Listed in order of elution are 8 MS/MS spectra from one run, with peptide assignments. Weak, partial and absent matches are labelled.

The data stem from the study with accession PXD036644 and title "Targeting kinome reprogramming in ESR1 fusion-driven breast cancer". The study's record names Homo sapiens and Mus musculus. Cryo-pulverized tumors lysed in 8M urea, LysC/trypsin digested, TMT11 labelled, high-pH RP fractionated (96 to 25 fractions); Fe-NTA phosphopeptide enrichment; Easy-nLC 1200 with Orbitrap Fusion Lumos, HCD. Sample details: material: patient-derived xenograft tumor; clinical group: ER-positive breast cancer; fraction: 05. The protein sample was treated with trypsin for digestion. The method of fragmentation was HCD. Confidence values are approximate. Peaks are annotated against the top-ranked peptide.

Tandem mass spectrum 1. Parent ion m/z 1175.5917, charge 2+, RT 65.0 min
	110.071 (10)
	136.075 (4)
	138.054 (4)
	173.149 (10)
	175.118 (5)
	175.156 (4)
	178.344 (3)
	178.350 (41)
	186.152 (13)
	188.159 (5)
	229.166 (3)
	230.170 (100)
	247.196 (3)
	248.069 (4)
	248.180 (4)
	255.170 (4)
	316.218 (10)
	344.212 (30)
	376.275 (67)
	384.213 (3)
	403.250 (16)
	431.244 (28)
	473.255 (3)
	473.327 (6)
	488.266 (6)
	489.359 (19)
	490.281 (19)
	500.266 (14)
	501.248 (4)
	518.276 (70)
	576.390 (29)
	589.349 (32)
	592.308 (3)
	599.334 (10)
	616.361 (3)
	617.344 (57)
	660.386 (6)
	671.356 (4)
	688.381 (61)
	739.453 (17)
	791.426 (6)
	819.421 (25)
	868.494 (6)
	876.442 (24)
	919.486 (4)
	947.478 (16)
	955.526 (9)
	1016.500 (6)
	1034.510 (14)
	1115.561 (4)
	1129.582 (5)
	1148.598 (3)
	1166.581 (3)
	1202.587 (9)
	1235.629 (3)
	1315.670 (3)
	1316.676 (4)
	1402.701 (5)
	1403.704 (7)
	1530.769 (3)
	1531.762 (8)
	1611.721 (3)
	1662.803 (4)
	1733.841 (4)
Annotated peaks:
136.08,imm(Y)
230.17,whole tag
248.07,internal SC[+57.0215]
316.22,a(1)
344.21,b(1)
376.28,y(1)
403.25,a(2)
431.24,b(2)
489.36,y(2)
490.28,a(3)
500.27,b(3)-H2O
501.25,b(3)-NH3
518.28,b(3)
576.39,y(3)
589.35,a(4)
599.33,b(4)-H2O
617.34,b(4)
660.39,a(5)
671.36,b(5)-NH3
688.38,b(5)
739.45,y(4)
791.43,a(6)
819.42,b(6)
868.49,y(5)
876.44,b(7)
919.49,a(8)
947.48,b(8)
955.53,y(6)
1016.50,b(9)-H2O
1034.51,b(9)
1115.56,y(7)
1129.58,b(10)-H2O
1166.58,parent-NH3²⁺
1202.59,y(8)
1315.67,y(9)
1316.68,y(9) 13C
1402.70,y(10)
1403.70,y(10) 13C
1530.77,y(12)
1531.76,y(12) 13C
Best hit: [+229.1629]-NSSVAMGASLSC[+57.0215]SEYSLK[+229.1629] isolated at M+1
Confidence: near certain, 99%
Alternative assignments: none found
Source protein: Copper homeostasis protein cutC homolog (CUTC, Q9NTM9) | Protein positions: 237-254 | Protein's organism: Homo sapiens

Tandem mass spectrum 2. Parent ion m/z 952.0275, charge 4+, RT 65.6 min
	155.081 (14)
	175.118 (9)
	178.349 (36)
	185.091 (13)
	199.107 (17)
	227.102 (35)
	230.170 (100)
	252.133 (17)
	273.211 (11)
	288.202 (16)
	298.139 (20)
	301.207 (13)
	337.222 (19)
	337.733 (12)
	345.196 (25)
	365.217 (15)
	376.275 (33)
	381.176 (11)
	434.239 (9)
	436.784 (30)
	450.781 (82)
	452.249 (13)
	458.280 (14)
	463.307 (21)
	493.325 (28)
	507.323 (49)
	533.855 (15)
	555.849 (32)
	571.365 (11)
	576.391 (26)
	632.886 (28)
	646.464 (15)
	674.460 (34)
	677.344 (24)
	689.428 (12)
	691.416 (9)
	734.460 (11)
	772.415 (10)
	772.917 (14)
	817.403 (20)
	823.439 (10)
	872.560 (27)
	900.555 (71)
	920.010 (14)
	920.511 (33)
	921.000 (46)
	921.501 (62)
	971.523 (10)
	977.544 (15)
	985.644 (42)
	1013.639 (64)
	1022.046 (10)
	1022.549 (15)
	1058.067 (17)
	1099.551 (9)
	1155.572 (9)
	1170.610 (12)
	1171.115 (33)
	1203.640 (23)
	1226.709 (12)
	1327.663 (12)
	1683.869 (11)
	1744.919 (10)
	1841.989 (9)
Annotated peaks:
155.08,internal PG
185.09,internal SP
199.11,internal TP
227.10,internal PE
230.17,whole tag
252.13,internal PPG
298.14,internal PEA
337.73,b(2)²⁺
365.22,internal LPPG
376.28,y(1)
450.78,b(4)²⁺
452.25,y(7)-NH3²⁺
463.31,y(2)
507.32,b(5)²⁺
555.85,b(6)²⁺
576.39,y(3)
632.89,b(8)²⁺
646.46,a(2)
674.46,b(2)
689.43,b(9)²⁺
734.46,y(5)
772.42,y(13)²⁺
772.92,y(13)²⁺ 13C
872.56,a(4)
900.56,b(4)
921.00,y(16)²⁺
921.50,y(16)²⁺ 13C
971.52,y(17)²⁺
977.54,y(8)
985.64,a(5)
1013.64,b(5)
1022.05,y(18)²⁺
1022.55,y(18)²⁺ 13C
1170.61,y(21)²⁺
1171.12,y(21)²⁺ 13C
1203.64,y(10)
Best hit: [+229.1629]-SK[+229.1629]PELPPGLSPEATTPVTPSRPEGGETGLSK[+229.1629] isolated at M+1
Confidence: very likely, 90%
Alternative assignments: none found
Source protein: Partner of Y14 and mago (Pym1, Q8CHP5) | Protein positions: 55-85 | Protein's organism: Mus musculus

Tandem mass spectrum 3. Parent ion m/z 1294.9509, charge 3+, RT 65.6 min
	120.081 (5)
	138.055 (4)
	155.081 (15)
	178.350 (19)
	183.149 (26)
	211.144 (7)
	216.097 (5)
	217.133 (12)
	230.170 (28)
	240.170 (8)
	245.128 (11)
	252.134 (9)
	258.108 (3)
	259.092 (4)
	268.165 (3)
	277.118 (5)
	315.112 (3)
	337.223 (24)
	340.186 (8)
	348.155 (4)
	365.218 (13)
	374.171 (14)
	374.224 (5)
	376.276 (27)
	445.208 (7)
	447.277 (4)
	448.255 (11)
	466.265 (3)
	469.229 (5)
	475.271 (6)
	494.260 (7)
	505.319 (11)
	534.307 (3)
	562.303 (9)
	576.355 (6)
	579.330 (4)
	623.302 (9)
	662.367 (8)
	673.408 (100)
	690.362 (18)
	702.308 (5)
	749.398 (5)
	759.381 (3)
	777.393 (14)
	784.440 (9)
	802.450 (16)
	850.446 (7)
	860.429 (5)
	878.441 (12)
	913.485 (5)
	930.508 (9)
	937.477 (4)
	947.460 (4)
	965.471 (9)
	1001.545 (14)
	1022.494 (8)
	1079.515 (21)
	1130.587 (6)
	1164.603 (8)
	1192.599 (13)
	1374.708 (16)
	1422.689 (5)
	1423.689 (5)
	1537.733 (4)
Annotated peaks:
120.08,imm(F)
155.08,internal PG
183.15,internal PI-CO
211.14,internal PI
216.10,internal SQ
217.13,internal PF-CO
230.17,whole tag
245.13,internal PF
252.13,internal PGP
258.11,internal QE
259.09,internal EE
268.17,internal GPI
277.12,internal FE
315.11,internal C[+57.0215]PG
340.19,internal PIE
348.16,internal FEA
365.22,internal PGPI
374.17,internal EPF
374.22,b(2)
376.28,y(1)
445.21,internal PFEA
447.28,a(3)
469.23,internal PIEE
475.27,b(3)
494.26,internal PGPIE
505.32,y(2)
534.31,a(4)
562.30,b(4)
576.36,y(3)
623.30,internal PGPIEE
662.37,a(5)
673.41,y(4)
690.36,b(5)
702.31,internal PFEAQE
749.40,a(6)
759.38,b(6)-H2O
777.39,b(6)
784.44,y(5)-H2O
802.45,y(5)
850.45,a(7)
860.43,b(7)-H2O
878.44,b(7)
913.49,y(6)-NH3
930.51,y(6)
937.48,a(8)
947.46,b(8)-H2O
965.47,b(8)
1001.55,y(7)
1022.49,b(9)
1079.52,b(10)
1130.59,y(8)
1164.60,a(11)
1192.60,b(11)
1374.71,y(10)
1422.69,b(13)
1423.69,b(13) 13C
Best hit: [+229.1629]-GSTSQSTSGGLTENTSC[+57.0215]PGPIEEPFEAQEPAEK[+229.1629] isolated at M+2
Confidence: very likely, 85%
Alternative assignments: [+229.1629]-GSTSQSTSGGLTEN[+0.9840]TSC[+57.0215]PGPIEEPFEAQEPAEK[+229.1629] isolated at M+1 (long shot, 15%)
Source protein: Protein Niban 1 (Niban1, Q3UW53) | Protein positions: 786-818 | Protein's organism: Mus musculus

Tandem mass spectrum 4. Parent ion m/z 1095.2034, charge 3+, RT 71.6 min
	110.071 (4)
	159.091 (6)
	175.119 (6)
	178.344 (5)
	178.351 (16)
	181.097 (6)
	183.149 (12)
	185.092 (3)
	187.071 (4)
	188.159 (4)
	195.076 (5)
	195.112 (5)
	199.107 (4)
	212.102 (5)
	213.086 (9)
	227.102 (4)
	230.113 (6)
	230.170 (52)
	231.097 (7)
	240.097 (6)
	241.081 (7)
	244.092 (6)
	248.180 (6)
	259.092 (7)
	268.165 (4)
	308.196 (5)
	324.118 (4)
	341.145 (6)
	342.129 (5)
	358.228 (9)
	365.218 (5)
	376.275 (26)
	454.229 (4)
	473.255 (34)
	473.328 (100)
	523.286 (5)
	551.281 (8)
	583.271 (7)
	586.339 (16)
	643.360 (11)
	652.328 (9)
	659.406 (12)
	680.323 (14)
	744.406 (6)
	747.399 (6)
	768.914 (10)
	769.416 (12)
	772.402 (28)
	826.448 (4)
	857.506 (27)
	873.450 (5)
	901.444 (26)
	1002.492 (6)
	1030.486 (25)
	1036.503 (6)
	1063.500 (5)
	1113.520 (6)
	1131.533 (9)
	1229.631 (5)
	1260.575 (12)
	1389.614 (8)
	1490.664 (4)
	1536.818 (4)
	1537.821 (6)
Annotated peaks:
159.09,imm(W)
181.10,internal PT-H2O
187.07,internal GE
195.11,internal PP
199.11,internal PT
212.10,internal TQ-H2O
213.09,internal ET-H2O
227.10,internal EP
230.11,internal TQ
230.17,whole tag
231.10,internal ET
241.08,internal EE-H2O
244.09,internal GGE
259.09,internal EE
268.17,internal PLG
308.20,internal PPL
358.23,b(1)
365.22,internal PPLG
376.28,y(1)
454.23,internal PLGGE
473.26,b(2)
473.33,y(2)
551.28,internal PPLGGE
583.27,internal PLGGEE
586.34,b(3)
643.36,b(4)
659.41,y(3)
744.41,a(5)
768.91,y(12)²⁺
769.42,y(12)²⁺ 13C
772.40,b(5)
857.51,y(5)
873.45,a(6)
901.44,b(6)
1002.49,a(7)
1030.49,b(7)
1113.52,b(8)-H2O
1131.53,b(8)
1229.63,y(9)
1260.58,b(9)
1389.61,b(10)
1490.66,b(11)
1536.82,y(12)
1537.82,y(12) 13C
Best hit: [+229.1629]-QDLGEEETEETQQPPLGGEEPTWPK[+229.1629] isolated at M+1
Confidence: very likely, 90%
Alternative assignments: none found
Source protein: Mitochondrial inner membrane m-AAA protease component paraplegin (SPG7, Q9UQ90) | Protein positions: 771-795 | Protein's organism: Homo sapiens

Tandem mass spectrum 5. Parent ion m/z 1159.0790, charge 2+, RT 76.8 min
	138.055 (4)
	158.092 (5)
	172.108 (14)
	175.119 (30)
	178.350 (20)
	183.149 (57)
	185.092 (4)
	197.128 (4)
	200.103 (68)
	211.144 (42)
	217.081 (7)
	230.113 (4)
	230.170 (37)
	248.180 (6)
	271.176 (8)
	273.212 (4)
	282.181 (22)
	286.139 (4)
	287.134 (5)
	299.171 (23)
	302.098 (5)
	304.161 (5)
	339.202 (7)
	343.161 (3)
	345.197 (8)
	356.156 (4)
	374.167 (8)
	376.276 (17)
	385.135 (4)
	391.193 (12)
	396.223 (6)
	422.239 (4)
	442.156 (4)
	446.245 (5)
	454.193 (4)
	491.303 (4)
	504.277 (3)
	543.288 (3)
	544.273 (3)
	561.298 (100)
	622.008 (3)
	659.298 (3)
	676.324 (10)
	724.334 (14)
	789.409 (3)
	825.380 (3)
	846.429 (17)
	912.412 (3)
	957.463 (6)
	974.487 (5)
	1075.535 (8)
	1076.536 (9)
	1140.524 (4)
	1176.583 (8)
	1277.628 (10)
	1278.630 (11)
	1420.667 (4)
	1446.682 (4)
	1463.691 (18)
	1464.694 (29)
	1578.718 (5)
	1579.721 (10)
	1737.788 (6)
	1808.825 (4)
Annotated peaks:
230.17,whole tag
345.20,b(1)
376.28,y(1)
446.25,b(2)
491.30,y(2)
724.33,b(4)
825.38,b(5)
912.41,b(6)
1140.52,b(8)
1808.83,b(14)-NH3
Best hit: [+229.1629]-DTYDTSIDSLEENLDK[+229.1629] isolated at M+1
Confidence: very likely, 90%
Alternative assignments: none found
Source protein: Isoform 3 of Ligand-dependent corepressor (LCOR, Q96JN0-3) | Protein positions: 787-802 | Protein's organism: Homo sapiens

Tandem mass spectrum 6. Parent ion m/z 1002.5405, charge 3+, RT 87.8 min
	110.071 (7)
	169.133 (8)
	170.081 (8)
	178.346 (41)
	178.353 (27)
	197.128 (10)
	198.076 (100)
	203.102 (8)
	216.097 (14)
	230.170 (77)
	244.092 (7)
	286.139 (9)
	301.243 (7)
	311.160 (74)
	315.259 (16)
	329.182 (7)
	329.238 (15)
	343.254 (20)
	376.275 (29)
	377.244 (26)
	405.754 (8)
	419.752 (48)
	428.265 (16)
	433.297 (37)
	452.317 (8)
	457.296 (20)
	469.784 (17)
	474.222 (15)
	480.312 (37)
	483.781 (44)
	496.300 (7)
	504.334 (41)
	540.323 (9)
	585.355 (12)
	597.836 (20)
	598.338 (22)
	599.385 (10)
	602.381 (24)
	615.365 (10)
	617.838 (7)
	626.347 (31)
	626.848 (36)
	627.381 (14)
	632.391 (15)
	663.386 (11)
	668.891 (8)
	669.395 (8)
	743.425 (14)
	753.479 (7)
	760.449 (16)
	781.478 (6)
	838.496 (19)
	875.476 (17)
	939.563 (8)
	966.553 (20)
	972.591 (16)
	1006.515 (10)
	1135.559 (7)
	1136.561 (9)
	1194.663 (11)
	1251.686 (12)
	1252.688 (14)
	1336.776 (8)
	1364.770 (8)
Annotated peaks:
230.17,whole tag
301.24,a(1)
329.24,b(1)
376.28,y(1)
433.30,y(2)
457.30,b(2)
504.33,y(3)
585.36,b(3)
615.37,y(4)-NH3
632.39,y(4)
743.43,y(5)-NH3
760.45,y(5)
781.48,b(5)-CH4SO
838.50,b(6)-CH4SO
875.48,y(6)
966.55,b(7)-CH4SO
1006.52,y(7)
1135.56,y(8)
1136.56,y(8) 13C
1194.66,b(9)-CH4SO
1251.69,b(10)-CH4SO
1252.69,b(10)-CH4SO 13C
1364.77,b(11)-CH4SO
Best hit: [+229.1629]-VQQM[+15.9949]IGQIDGLISQLEMDQQAGK[+229.1629] isolated at M+1
Confidence: very likely, 85%
Alternative assignments: none found
Source protein: Mitochondrial proton/calcium exchanger protein (LETM1, O95202) | Protein positions: 612-634 | Protein's organism: Homo sapiens

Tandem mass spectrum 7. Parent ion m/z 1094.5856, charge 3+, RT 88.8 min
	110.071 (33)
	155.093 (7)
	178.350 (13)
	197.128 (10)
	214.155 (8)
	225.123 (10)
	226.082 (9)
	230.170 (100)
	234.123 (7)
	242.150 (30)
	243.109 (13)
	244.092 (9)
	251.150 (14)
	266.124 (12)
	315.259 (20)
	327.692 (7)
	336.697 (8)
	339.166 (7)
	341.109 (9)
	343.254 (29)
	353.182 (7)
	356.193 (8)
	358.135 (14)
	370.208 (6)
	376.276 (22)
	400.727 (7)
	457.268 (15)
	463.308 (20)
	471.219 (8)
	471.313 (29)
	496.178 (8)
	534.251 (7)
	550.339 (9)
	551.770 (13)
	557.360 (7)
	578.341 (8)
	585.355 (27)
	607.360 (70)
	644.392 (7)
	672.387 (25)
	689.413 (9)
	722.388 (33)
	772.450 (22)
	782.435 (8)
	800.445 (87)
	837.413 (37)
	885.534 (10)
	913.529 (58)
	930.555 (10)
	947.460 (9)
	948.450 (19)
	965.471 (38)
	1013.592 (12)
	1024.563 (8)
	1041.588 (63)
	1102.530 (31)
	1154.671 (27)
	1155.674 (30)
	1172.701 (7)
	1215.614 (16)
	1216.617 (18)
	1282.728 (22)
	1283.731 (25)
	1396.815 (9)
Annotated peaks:
110.07,imm(H)
214.16,internal QL-CO
230.17,whole tag
242.15,internal QL
243.11,internal QN
244.09,internal QD
251.15,internal LH
266.12,internal HQ
315.26,a(1)
343.25,b(1)
353.18,y(5)-NH3²⁺
356.19,internal QLN
358.14,internal NQD
370.21,internal QLQ
376.28,y(1)
463.31,y(2)
471.22,internal LNQD
471.31,b(2)
496.18,internal HQDD
550.34,y(3)
551.77,y(8)²⁺
557.36,a(3)
585.36,b(3)
607.36,y(4)
644.39,a(4)
672.39,b(4)
722.39,y(5)
772.45,a(5)
782.44,b(5)-H2O
800.45,b(5)
837.41,y(6)
885.53,a(6)
913.53,b(6)
947.46,y(7)-H2O
948.45,y(7)-NH3
965.47,y(7)
1013.59,a(7)
1024.56,b(7)-NH3
1041.59,b(7)
1102.53,y(8)
1154.67,b(8)
1155.67,b(8) 13C
1215.61,y(9)
1216.62,y(9) 13C
1282.73,b(9)
1283.73,b(9) 13C
Best hit: [+229.1629]-IQNSQLQLQLNQDLSILHQDDGSSK[+229.1629] isolated at M+1
Confidence: likely, 75%
Alternative assignments: [+229.1629]-IQNSQLQLQLN[+0.9840]QDLSILHQDDGSSK[+229.1629] (long shot, 15%); [+229.1629]-IQNSQLQLQLNQ[+0.9840]DLSILHQDDGSSK[+229.1629] (long shot, 5%)
Source protein: Homeobox protein PKNOX1 (PKNOX1, P55347) | Protein positions: 236-260 | Protein's organism: Homo sapiens

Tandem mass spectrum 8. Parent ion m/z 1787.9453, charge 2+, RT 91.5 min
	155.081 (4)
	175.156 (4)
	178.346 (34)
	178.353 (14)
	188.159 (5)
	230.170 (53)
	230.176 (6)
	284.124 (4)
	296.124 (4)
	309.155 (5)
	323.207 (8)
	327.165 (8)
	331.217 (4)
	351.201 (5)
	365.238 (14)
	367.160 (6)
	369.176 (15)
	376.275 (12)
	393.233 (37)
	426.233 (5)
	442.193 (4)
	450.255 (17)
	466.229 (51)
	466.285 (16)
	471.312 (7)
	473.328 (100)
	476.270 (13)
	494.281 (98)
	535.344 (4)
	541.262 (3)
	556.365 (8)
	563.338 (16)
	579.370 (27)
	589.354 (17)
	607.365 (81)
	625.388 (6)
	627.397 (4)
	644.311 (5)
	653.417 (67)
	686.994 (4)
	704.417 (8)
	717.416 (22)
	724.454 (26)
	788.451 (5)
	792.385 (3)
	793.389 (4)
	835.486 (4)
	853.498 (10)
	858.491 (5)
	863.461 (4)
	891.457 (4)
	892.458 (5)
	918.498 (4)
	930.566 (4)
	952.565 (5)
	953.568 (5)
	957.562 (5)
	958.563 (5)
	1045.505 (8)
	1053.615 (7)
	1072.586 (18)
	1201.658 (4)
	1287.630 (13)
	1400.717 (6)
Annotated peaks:
155.08,internal PG
230.17,whole tag
284.12,internal PEG
309.16,internal PTQ-H2O
327.17,internal PTQ
351.20,internal PPGV
365.24,a(1)
369.18,internal PGVD
376.28,y(1)
393.23,b(1)
426.23,internal PTQV
442.19,internal DPTQ
466.23,internal PPGVD
466.29,a(2)
473.33,y(2)
476.27,b(2)-H2O
494.28,b(2)
556.37,y(3)-CH4SO
579.37,a(3)
589.35,b(3)-H2O
607.37,b(3)
653.42,y(4)-CH4SO
704.42,b(4)
717.42,y(4)
724.45,y(5)-CH4SO
788.45,y(5)
853.50,y(6)-CH4SO
858.49,b(6)
952.57,y(7)-CH4SO
953.57,y(7)-CH4SO 13C
957.56,b(7)
958.56,b(7) 13C
1053.62,y(8)-CH4SO
1072.59,b(8)
Best hit: [+229.1629]-YTLPPGVDPTQVSSSLSPEGTLTVEAPM[+15.9949]PK[+229.1629] isolated at M+2
Confidence: likely, 80%
Alternative assignments: [+229.1629]-YTLPPGVDPTQVSSSLSPEGTLTVEAP[+15.9949]MPK[+229.1629] isolated at M+2 (long shot, 10%)
Source protein: Heat shock protein beta-1 (HSPB1, P04792) | Protein positions: 142-171 | Protein's organism: Homo sapiens